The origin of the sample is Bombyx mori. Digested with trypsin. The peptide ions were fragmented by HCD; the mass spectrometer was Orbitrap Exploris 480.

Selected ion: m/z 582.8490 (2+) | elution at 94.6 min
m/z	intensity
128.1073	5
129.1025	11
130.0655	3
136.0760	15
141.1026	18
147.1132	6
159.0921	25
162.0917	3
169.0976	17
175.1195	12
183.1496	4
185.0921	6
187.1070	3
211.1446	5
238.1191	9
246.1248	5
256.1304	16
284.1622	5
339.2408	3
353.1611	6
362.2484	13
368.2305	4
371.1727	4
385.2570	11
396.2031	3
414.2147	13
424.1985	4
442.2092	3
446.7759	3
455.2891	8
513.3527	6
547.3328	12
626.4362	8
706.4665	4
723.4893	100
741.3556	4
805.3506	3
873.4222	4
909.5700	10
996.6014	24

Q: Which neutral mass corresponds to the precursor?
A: M = (m/z − 1.00728) × 2 = 1163.683 Da.

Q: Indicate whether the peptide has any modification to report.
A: No modifications to list.

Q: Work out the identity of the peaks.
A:
| m/z | ion |
|---|---|
| 141.1026 | a2 |
| 159.0921 | imm W |
| 169.0976 | b2 |
| 175.1195 | y1 |
| 183.1496 | internal PL-CO |
| 185.0921 | internal PS |
| 211.1446 | internal PL |
| 238.1191 | b3-H2O |
| 256.1304 | b3 |
| 339.2408 | internal PLK |
| 353.1611 | internal PSW-H2O |
| 362.2484 | y6++ |
| 368.2305 | y3-NH3 |
| 371.1727 | internal PSW |
| 385.2570 | y3 |
| 414.2147 | a4 |
| 424.1985 | b4-H2O |
| 442.2092 | b4 |
| 446.7759 | y7-NH3++ |
| 455.2891 | y7++ |
| 513.3527 | y4 |
| 547.3328 | y9++ |
| 626.4362 | y5 |
| 706.4665 | y6-NH3 |
| 723.4893 | y6 |
| 909.5700 | y7 |
| 996.6014 | y8 |

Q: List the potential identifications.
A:
  APSWPLKPLR (prob. 99%)

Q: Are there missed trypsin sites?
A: Zero.

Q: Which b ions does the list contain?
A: b2, b3 and b4.

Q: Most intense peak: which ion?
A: m/z: 723.4893 | Ion: y6 | Description: the last 6 residues (PLKPLR), charge 1+

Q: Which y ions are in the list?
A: y1, y3, y4, y5, y6, y7, y8 and y9.